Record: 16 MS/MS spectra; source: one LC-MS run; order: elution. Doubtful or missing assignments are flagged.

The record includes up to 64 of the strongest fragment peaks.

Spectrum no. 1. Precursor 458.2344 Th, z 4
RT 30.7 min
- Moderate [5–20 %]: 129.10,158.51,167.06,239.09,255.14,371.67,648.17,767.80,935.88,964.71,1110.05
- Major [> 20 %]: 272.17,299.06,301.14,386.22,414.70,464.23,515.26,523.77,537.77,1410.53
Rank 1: HGNRHPEVFLQENPR - probable
Chemical formula: C79H120N28O23
Calculated monoisotopic mass: 1828.9081 Da
Cleavages seen: 6 of 14
Protein's organism: Caenorhabditis elegans
Peak assignments:
* 255.14 = y2-NH3
* 272.17 = y2
* 386.22 = y3
* 414.70 = b7(2+)
* 464.23 = b8(2+)
* 515.26 = y4
* 537.77 = b9(2+)

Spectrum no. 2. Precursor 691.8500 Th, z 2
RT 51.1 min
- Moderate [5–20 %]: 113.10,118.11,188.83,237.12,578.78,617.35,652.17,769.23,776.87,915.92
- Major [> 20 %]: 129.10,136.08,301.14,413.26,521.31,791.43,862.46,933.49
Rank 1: YTNAAATTSDIVR - probable
Chemical formula: C58H95N17O22
Calculated monoisotopic mass: 1381.6838 Da
Cleavages seen: 3 of 12
Protein's organism: Caenorhabditis elegans
Peak assignments:
* 136.08 = imm Y
* 237.12 = a2
* 791.43 = y7
* 862.46 = y8
* 933.49 = y9

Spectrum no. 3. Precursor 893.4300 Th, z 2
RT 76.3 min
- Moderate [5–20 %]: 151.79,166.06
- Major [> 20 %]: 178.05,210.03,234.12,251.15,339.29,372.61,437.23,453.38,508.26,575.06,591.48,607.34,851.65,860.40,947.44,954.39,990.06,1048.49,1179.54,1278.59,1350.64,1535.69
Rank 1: IHWAVMTSPGTEEATR - probable
Chemical formula: C77H120N22O25S
Calculated monoisotopic mass: 1784.8516 Da
Cleavages seen: 7 of 15
Protein's organism: Caenorhabditis elegans
Peak assignments:
* 251.15 = b2
* 437.23 = b3
* 508.26 = b4
* 607.34 = b5
* 860.40 = y8
* 947.44 = y9
* 1048.49 = y10
* 1179.54 = y11
* 1278.59 = y12
* 1535.69 = y14

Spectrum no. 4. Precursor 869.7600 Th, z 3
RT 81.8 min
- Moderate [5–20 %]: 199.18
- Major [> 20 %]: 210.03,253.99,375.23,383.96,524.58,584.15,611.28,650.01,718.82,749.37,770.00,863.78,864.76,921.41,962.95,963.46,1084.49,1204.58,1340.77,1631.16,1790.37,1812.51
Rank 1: KAAANQVFLLDSGAHYGDGTTDVTR - probable
Chemical formula: C112H175N33O39
Calculated monoisotopic mass: 2606.2725 Da
Cleavages seen: 8 of 24
Protein's organism: Caenorhabditis elegans
Peak assignments:
* 375.23 = y3
* 611.28 = y11(2+)
* 718.82 = y14(2+)
* 749.37 = y7
* 921.41 = y9
* 962.95 = y18(2+)
* 963.46 = y18(2+) isotope
* 1084.49 = y10
* 1204.58 = y23(2+)

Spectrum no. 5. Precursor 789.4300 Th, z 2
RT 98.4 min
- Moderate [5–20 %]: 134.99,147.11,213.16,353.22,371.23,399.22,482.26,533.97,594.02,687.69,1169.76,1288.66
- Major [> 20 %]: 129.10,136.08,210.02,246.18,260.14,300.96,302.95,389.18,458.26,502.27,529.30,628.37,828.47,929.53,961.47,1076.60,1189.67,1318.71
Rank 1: MKEIFTSIVAPDVK - confident
Chemical formula: C72H120N16O21S
Calculated monoisotopic mass: 1576.8535 Da
Cleavages seen: 11 of 13
Protein's organism: Caenorhabditis elegans
Peak assignments:
* 129.10 = y1-H2O
* 147.11 = y1
* 213.16 = internal IV
* 246.18 = y2
* 260.14 = b2
* 371.23 = y7(2+)
* 389.18 = b3
* 458.26 = y4
* 502.27 = b4
* 529.30 = y5
* 628.37 = y6
* 828.47 = y8
* 929.53 = y9
* 1076.60 = y10
* 1189.67 = y11
* 1318.71 = y12

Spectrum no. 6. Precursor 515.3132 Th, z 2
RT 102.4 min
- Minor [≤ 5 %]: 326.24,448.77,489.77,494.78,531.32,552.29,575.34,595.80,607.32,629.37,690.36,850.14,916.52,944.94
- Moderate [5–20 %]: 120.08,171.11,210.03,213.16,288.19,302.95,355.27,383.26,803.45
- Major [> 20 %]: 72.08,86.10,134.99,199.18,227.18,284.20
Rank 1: ILIDVDITK - confident
Chemical formula: C47H84N10O15
Calculated monoisotopic mass: 1028.6118 Da
Cleavages seen: 4 of 8
Protein's organism: Caenorhabditis elegans
Peak assignments:
* 72.08 = imm V
* 86.10 = imm L/I
* 199.18 = a2
* 227.18 = b2
* 575.34 = y5
* 690.36 = y6
* 803.45 = y7
* 916.52 = y8

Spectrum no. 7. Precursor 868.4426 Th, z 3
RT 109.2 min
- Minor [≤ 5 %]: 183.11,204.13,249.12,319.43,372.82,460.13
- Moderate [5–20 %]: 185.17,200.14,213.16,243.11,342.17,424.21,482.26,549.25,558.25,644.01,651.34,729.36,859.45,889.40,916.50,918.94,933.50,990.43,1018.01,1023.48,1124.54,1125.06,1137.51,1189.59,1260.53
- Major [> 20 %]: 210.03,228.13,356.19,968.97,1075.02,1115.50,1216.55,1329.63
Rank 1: LNQVNVVSEYKLTPESEYTFSR - probable
Chemical formula: C116H179N29O39
Calculated monoisotopic mass: 2602.2915 Da
Cleavages seen: 10 of 21
Peak assignments:
* 200.14 = a2
* 228.13 = b2
* 243.11 = internal NQ
* 249.12 = internal TF
* 356.19 = b3
* 549.25 = y9-H2O(2+)
* 558.25 = y9(2+)
* 651.34 = b6-NH3
* 729.36 = y12(2+)
* 889.40 = y7
* 918.94 = y15(2+)
* 1018.01 = y17(2+)
* 1075.02 = y18(2+)
* 1115.50 = y9
* 1124.54 = y19(2+)
* 1216.55 = y10
* 1329.63 = y11

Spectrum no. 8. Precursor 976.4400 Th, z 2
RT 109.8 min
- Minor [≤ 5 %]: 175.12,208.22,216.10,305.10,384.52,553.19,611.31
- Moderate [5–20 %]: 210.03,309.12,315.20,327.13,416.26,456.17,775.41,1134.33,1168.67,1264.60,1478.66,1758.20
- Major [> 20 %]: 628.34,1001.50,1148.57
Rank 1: ESQETNDFPEFPDQIR - probable
Chemical formula: C84H122N22O32
Calculated monoisotopic mass: 1950.8595 Da
Cleavages seen: 6 of 15
Protein's organism: Caenorhabditis elegans
Peak assignments:
* 175.12 = y1
* 216.10 = internal SQ
* 327.13 = b3-H2O
* 416.26 = y3
* 456.17 = b4-H2O
* 611.31 = y5-NH3
* 628.34 = y5
* 775.41 = y6
* 1001.50 = y8
* 1148.57 = y9

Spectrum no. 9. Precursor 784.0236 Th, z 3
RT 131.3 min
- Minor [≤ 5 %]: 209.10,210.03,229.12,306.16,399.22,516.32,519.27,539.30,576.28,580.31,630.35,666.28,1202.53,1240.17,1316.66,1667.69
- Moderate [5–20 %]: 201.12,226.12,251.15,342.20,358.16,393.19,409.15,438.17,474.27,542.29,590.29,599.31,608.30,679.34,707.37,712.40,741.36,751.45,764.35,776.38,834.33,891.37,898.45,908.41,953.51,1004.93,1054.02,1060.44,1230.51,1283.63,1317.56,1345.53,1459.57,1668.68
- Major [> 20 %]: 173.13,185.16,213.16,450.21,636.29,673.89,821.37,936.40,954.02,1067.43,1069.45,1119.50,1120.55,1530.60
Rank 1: IVELDLHANDYMDGQWGSMR - confident
Chemical formula: C101H152N28O33S2
Calculated monoisotopic mass: 2349.0518 Da
Cleavages seen: 15 of 19
Protein's organism: Caenorhabditis elegans
Peak assignments:
* 185.16 = a2
* 201.12 = internal VE-CO
* 209.10 = internal HA
* 213.16 = b2
* 229.12 = internal VE
* 251.15 = internal LH
* 306.16 = y2
* 342.20 = b3
* 358.16 = internal ELD
* 393.19 = y3
* 438.17 = internal HAND
* 450.21 = y4
* 636.29 = y5
* 764.35 = y6
* 821.37 = y7
* 834.33 = y14(2+)
* 936.40 = y8
* 1004.93 = y17(2+)
* 1060.44 = y18-H2O(2+)
* 1067.43 = y9
* 1069.45 = y18(2+)
* 1120.55 = b10
* 1230.51 = y10
* 1283.63 = b11
* 1345.53 = y11
* 1459.57 = y12
* 1530.60 = y13
* 1667.69 = y14

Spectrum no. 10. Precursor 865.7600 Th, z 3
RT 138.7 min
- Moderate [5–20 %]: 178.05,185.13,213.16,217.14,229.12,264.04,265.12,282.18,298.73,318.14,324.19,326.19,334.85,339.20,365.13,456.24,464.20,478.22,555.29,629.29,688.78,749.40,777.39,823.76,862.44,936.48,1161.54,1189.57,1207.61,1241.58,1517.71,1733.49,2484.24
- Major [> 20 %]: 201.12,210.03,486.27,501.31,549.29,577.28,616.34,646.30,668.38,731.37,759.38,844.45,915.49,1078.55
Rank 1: EVIGEMKGTNESLEYALDDVINR - probable
Chemical formula: C110H179N29O41S
Calculated monoisotopic mass: 2594.2534 Da
Cleavages seen: 8 of 22
Protein's organism: Caenorhabditis elegans
Peak assignments:
* 185.13 = internal AL
* 201.12 = a2
* 213.16 = internal VI
* 229.12 = b2
* 324.19 = b3-H2O
* 501.31 = y4
* 616.34 = y5
* 629.29 = b12-H2O(2+)
* 731.37 = y6
* 844.45 = y7
* 915.49 = y8
* 1078.55 = y9
* 1189.57 = y10-H2O
* 1207.61 = y10
* 1517.71 = b14

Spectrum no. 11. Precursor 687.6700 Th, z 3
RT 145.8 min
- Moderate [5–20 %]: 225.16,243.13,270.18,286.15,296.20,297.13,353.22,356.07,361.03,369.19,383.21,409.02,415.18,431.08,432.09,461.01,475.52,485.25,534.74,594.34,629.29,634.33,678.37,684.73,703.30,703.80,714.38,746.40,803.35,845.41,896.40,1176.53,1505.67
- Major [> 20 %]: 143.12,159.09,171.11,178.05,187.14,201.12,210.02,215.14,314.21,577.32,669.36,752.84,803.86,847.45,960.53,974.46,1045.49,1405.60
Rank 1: VAVWTVNDMAEMHWMLK - probable
Chemical formula: C93H141N23O24S3
Calculated monoisotopic mass: 2059.9682 Da
Cleavages seen: 11 of 16
Protein's organism: Caenorhabditis elegans
Peak assignments:
* 143.12 = a2
* 159.09 = imm W
* 171.11 = b2
* 201.12 = internal TV
* 270.18 = b3
* 286.15 = internal VW
* 577.32 = y4
* 703.30 = y11(2+)
* 703.80 = y11(2+) isotope
* 714.38 = y5
* 752.84 = y12(2+)
* 803.35 = y13(2+)
* 845.41 = y6
* 896.40 = y14(2+)
* 974.46 = y7
* 1045.49 = y8
* 1176.53 = y9
* 1405.60 = y11

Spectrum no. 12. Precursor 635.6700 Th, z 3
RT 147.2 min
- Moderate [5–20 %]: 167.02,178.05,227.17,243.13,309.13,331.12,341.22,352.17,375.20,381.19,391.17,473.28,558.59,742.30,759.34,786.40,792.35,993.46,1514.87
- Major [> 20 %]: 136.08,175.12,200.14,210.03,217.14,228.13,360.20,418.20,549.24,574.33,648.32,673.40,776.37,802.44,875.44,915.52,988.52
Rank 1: ISSVTSSAAILVQVMNER - probable
Chemical formula: C80H141N23O28S
Calculated monoisotopic mass: 1904.0037 Da
Cleavages seen: 7 of 17
Protein's organism: Caenorhabditis elegans
Peak assignments:
* 175.12 = y1
* 341.22 = internal LVQ
* 418.20 = y3
* 549.24 = y4
* 648.32 = y5
* 759.34 = y6-NH3
* 776.37 = y6
* 786.40 = b9-H2O
* 875.44 = y7
* 988.52 = y8

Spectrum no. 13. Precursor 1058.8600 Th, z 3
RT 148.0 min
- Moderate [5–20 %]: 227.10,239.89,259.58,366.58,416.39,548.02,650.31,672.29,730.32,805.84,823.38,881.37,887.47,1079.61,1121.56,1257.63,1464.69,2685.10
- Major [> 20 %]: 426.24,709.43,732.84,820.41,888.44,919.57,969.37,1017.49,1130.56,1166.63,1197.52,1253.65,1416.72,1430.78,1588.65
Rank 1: WLENEKFDVAYSYIYSSC[+57.0215]PIGLIHAAK - probable
Chemical formula: C148H216N34O42S
Calculated monoisotopic mass: 3173.5532 Da
Cleavages seen: 8 of 26
Protein's organism: Caenorhabditis elegans
Peak assignments:
* 426.24 = y4
* 672.29 = b5
* 709.43 = y7
* 732.84 = b12-H2O(2+)
* 823.38 = b13(2+)
* 919.57 = y9
* 1166.63 = y11
* 1253.65 = y12
* 1416.72 = y13

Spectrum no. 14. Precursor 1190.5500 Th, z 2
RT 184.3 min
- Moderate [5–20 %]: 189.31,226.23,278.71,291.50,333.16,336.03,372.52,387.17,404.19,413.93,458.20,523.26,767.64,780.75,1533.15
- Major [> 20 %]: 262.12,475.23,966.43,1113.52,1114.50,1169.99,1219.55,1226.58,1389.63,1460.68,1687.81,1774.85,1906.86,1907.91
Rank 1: NFAAAMSGGIAYLFAQEDNFSR - confident
Chemical formula: C106H154N28O33S
Calculated monoisotopic mass: 2379.0954 Da
Cleavages seen: 10 of 21
Protein's organism: Caenorhabditis elegans
Peak assignments:
* 262.12 = b2
* 333.16 = b3
* 404.19 = b4
* 458.20 = b5-NH3
* 475.23 = b5
* 523.26 = y4
* 966.43 = y8
* 1226.58 = y10
* 1460.68 = y12
* 1687.81 = y15
* 1774.85 = y16

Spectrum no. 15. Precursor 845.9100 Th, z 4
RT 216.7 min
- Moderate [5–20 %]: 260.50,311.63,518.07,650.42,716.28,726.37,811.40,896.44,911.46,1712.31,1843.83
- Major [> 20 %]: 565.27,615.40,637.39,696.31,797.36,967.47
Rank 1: EKMELIDLEDDQIDAEVLNSLAVTMENFR - possible
Peak assignments:
* 565.27 = y4
* 696.31 = y5
* 797.36 = y6
* 896.44 = y7
* 967.47 = y8

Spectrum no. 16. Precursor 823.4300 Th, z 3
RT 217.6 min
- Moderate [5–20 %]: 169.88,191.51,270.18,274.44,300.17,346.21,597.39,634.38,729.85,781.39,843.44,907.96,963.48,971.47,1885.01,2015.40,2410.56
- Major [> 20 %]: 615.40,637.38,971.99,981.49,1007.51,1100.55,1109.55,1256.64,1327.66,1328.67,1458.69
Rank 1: GVLWAQELLMAFQSLSEFRDK - probable
Chemical formula: C113H174N28O32S
Calculated monoisotopic mass: 2467.2570 Da
Cleavages seen: 8 of 20
Protein's organism: Caenorhabditis elegans
Peak assignments:
* 270.18 = b3
* 729.85 = y12(2+)
* 781.39 = y6
* 963.48 = y8-H2O
* 971.47 = y16(2+)
* 981.49 = y8
* 1109.55 = y9
* 1256.64 = y10
* 1327.66 = y11
* 1328.67 = y11 isotope
* 1458.69 = y12

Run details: The analysed material came from Caenorhabditis elegans. Proteins were cut into peptides with trypsin. Instrument of acquisition: Q Exactive.